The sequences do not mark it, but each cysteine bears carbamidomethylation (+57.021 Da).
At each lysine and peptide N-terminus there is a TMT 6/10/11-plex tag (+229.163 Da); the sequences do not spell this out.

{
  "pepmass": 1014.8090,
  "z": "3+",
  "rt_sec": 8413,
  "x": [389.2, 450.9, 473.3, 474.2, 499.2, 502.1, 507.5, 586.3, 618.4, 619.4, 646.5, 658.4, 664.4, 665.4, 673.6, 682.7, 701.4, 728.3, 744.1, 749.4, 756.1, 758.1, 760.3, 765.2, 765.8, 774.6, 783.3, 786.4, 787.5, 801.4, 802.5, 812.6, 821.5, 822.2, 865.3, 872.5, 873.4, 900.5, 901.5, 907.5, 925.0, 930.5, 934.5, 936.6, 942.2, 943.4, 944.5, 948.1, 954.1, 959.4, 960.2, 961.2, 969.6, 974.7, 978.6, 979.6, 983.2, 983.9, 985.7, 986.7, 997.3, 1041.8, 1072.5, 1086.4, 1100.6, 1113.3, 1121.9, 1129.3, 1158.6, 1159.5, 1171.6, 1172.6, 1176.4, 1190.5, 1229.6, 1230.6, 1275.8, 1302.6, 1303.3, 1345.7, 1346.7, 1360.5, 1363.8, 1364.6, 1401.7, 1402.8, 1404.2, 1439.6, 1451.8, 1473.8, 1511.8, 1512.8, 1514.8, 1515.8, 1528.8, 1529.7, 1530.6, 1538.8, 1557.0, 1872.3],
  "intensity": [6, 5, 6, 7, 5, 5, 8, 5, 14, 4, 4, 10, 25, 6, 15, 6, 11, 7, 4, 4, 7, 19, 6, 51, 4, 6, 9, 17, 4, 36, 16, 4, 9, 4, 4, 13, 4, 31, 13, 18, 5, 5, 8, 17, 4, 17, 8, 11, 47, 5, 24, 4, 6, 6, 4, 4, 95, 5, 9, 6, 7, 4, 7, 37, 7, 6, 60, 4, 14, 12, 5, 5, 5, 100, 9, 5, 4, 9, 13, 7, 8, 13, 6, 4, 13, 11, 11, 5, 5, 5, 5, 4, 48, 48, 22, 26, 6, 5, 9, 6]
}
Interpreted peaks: b2 = 474.2; b7++ = 507.5; b4 = 658.4; y6 = 664.4; y6 iso1 = 665.4; b11++ = 701.4; b12++ = 758.1; y15++ = 765.2; y7-H2O = 783.3; b5 = 786.4; b5 iso1 = 787.5; y7 = 801.4; y7 iso1 = 802.5; y16++ = 821.5; y8 or a6 = 872.5; b6 = 900.5; b6 iso1 = 901.5; b15++ = 907.5; y18++ = 936.6; y9 or b16++ = 943.4; a7 = 985.7; b19++ = 1086.4; b8 = 1100.6; b20++ = 1121.9; y11 = 1158.6; y11 iso1 = 1159.5; b9 = 1171.6; b21++ = 1190.5; y12 = 1229.6; y12 iso1 = 1230.6; b23++ = 1302.6; b24++ = 1360.5; b11 = 1401.7; b11 iso1 = 1402.8; b12 = 1514.8; b12 iso1 = 1515.8; y15 = 1528.8; y15 iso1 = 1529.7
Proposed sequence: DEALQNISADDLPDSASQAAHPQDSAF - almost certain
Monoisotopic mass: 3041.4053 Da; Mass error: -0.0 ppm; Share of listed intensity explained: 60%; Backbone bonds with an ion: 16 of 26; Source protein: GTPase-activating protein and VPS9 domain-containing protein 1 (GAPVD1, Q14C86); Location: 1089-1115; Precursor neutral mass: 3041.405 Da

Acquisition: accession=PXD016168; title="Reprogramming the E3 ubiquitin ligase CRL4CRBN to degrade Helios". This one is from Homo sapiens. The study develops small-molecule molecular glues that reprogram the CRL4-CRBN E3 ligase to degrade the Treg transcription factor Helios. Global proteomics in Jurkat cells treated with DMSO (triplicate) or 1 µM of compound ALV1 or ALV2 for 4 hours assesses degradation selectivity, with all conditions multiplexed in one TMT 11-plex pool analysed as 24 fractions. Conditions of this sample: run type: fraction series; strain: Jurkat; material: cells; health: T-cell acute lymphoblastic leukemia cell line; time: 4 hours; tmt channels: vehicle (DMSO) x3, ALV1 1 µM, ALV2 1 µM; fraction: 14. Protein digestion was performed with trypsin. The measurements used Orbitrap Fusion Lumos as the mass spectrometer and CID for fragmentation. Low-resolution MS/MS; allow 0.5 m/z on fragment masses.